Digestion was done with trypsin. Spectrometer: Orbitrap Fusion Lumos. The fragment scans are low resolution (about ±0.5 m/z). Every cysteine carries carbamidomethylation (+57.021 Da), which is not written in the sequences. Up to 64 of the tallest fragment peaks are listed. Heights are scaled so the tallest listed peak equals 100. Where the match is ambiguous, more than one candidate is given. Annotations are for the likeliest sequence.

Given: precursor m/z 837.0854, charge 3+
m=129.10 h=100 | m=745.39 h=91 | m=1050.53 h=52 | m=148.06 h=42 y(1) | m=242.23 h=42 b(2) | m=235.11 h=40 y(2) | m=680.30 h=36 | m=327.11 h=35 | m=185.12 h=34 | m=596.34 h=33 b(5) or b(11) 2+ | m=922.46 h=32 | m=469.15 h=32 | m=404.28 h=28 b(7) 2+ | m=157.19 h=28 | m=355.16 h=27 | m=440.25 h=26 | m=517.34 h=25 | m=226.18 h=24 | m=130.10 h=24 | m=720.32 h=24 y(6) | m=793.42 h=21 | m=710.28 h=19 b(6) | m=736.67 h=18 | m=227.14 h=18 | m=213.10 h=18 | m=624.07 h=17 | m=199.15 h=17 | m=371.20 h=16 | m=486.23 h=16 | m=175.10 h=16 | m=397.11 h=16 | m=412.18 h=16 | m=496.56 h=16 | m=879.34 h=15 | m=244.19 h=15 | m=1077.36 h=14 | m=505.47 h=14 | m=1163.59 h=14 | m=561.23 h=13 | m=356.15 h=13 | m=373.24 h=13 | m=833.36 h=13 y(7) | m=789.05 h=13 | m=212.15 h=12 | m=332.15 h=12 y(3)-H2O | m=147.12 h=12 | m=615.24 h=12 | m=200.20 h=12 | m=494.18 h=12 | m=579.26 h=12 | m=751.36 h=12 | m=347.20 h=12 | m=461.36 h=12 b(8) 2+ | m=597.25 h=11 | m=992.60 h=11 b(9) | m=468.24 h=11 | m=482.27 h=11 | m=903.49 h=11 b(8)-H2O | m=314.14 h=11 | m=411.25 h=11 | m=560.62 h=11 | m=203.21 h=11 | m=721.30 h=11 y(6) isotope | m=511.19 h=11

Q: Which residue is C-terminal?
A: E (glutamate).

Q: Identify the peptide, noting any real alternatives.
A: LKPQENPNAQAIQDELKEIDSE
Reliability: secure